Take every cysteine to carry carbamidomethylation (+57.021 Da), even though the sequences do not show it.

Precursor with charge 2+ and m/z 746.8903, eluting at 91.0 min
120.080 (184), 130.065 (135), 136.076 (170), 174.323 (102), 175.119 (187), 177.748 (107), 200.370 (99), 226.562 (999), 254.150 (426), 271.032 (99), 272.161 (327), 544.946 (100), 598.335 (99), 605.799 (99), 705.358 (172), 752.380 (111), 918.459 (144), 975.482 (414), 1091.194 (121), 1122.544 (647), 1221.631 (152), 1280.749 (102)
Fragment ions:
175.119	y1 +R
705.358	y5
918.459	y7 +NV
975.482	y8 +G
1122.544	y9 +F
1221.631	y10 +V
272.161	b3 +GTL
254.150	b3-H2O
120.080	imm. F
Putative peptide: GTLVFGNVWNMVR
Probability: 75%
Other candidates: GTIVFGNVWNMVR - 25%
Neutral mass: 1491.766 Da

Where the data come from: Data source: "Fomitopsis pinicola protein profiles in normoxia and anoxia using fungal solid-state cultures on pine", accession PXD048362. The sample was sourced from Fomitopsis pinicola. The digest was prepared with trypsin. Tandem mass spectra were obtained on Orbitrap Exploris 480.